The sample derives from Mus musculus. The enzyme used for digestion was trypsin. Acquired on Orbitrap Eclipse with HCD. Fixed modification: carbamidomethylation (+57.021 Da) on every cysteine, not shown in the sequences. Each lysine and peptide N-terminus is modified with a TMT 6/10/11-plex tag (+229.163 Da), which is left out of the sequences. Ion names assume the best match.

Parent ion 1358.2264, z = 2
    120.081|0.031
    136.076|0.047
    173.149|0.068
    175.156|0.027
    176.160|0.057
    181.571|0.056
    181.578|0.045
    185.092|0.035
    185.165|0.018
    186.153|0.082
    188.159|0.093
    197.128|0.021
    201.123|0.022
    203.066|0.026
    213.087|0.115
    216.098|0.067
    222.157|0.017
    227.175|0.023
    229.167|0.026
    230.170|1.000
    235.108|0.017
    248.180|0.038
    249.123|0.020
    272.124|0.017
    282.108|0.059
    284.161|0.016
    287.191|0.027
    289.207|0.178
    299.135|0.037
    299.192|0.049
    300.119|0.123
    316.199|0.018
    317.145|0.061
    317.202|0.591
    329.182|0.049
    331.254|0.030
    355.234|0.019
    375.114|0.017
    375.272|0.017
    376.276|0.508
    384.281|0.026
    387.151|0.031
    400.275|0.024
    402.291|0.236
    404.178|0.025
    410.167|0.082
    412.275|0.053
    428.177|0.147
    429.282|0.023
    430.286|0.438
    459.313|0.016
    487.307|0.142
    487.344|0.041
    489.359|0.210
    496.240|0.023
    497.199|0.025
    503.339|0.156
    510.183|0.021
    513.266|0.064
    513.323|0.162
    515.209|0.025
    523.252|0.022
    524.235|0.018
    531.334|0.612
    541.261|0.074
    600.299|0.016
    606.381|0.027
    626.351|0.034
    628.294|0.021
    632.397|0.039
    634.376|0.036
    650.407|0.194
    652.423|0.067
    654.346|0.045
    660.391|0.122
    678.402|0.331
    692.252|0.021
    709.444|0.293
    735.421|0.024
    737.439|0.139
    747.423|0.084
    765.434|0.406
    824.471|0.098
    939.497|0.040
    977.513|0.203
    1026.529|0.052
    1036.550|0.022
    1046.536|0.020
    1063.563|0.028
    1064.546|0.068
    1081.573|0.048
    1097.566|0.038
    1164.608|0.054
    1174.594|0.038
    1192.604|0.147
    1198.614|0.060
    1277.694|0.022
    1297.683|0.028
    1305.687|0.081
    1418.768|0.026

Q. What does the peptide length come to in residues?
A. It contains 21 residues.

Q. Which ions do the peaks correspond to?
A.
376.28	y1 +K
489.36	y2 +I
652.42	y3 +Y
709.44	y4 +G
824.47	y5 +D
939.50	y6 +D
1026.53	y7 +S
1097.57	y8 +A
1198.61	y9 +T
1297.68	y10 +V
317.20	b1 +S
430.29	b2 +L
531.33	b3 +T
678.40	b4 +F
765.43	b5 +S
977.51	b7 +PD
1064.55	b8 +S
1192.60	b9 +Q
1305.69	b10 +L
1418.77	b11 +L
412.28	b2-18
513.32	b3-18
660.39	b4-18
747.42	b5-18
1046.54	b8-18
1174.59	b9-18
289.21	a1
402.29	a2
503.34	a3
650.41	a4
737.44	a5
1036.55	a8
1164.61	a9
1277.69	a10
185.09	int(SP)
201.12	int(VT)
203.07	int(DS)
213.09	int(PD)
216.10	int(SQ)
227.18	int(LL)
235.11	int(FS)
249.12	int(TF)
282.11	int(SPD-18)
300.12	int(SPD)
329.18	int(SQL)
355.23	int(QLL)
375.11	int(SDDG)
387.15	int(SPDS)
428.18	int(PDSQ)
541.26	int(PDSQL)
654.35	int(PDSQLL)
120.08	immonium F
136.08	immonium Y
230.17	intact tag

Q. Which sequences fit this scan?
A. SLTFSPDSQLLVTASDDGYIK (secure, 99%)

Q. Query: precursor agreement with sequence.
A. The calculated m/z equals 1358.2283; accordingly, the error equals -1.4 ppm.

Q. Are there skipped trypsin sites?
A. None.

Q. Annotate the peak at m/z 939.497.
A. The signal at m/z 939.497 is annotated y6: the last 6 residues (DDGYIK), charge 1+.